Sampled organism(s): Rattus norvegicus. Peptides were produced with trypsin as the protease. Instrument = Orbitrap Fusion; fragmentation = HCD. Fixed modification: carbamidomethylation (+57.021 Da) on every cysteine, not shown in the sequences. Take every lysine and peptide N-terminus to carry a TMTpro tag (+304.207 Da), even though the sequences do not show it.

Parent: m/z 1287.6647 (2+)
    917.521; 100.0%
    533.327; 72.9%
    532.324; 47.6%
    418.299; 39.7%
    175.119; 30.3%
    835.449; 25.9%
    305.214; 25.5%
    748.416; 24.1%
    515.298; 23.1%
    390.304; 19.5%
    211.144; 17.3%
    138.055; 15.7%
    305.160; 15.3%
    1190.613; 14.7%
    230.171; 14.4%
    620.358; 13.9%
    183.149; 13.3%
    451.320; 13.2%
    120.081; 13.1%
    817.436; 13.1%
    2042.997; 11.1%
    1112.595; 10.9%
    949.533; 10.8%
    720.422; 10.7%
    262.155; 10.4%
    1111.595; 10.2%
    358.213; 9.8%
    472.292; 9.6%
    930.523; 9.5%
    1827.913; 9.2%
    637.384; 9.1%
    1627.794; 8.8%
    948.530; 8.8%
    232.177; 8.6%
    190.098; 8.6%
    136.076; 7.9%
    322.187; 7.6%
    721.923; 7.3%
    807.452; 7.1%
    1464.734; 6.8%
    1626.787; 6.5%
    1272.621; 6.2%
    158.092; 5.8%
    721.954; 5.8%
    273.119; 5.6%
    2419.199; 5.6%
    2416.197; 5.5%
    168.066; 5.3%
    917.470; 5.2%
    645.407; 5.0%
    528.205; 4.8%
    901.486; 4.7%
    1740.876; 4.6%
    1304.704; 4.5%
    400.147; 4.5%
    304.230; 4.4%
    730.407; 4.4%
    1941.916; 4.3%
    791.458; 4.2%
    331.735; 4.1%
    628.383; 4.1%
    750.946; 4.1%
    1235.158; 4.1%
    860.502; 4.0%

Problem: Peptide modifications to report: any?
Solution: No, none.

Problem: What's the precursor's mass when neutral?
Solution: 2573.315 Da, found by subtracting 1.00728 from the m/z and multiplying the difference by 2.

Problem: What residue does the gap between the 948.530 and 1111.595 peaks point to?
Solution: Between the peaks lies a gap of 163.065, matching tyrosine (Y), for which the residue mass is 163.063.

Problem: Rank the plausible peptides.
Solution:
* LDSQSLYCISADGSQLPLFR, confident, 99%

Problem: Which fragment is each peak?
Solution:
- 175.12: y1
- 322.19: y2
- 532.32: y4
- 645.41: y5
- 860.50: y7
- 917.52: y8
- 1190.61: y11
- 1626.79: y14
- 418.30: b1
- 533.33: b2
- 620.36: b3
- 748.42: b4
- 835.45: b5
- 948.53: b6
- 1111.60: b7
- 2043.00: b16
- 158.09: y1-NH3
- 305.16: y2-NH3
- 515.30: y4-NH3
- 628.38: y5-NH3
- 730.41: b4-H2O
- 817.44: b5-H2O
- 930.52: b6-H2O
- 390.30: a1
- 720.42: a4
- 807.45: a5
- 183.15: internal LP-CO
- 211.14: internal LP
- 273.12: internal GSQ
- 358.21: internal PLF
- 120.08: imm. F
- 136.08: imm. Y
- 305.21: whole tag
- 1112.60: b7 13C
- 1627.79: y14 13C

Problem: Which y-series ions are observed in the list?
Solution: y1, y2, y4, y5, y7, y8, y11 and y14.

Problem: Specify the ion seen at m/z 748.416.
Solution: The peak at m/z 748.416 is assigned to b4, which represents the first 4 residues (LDSQ), charge 1+.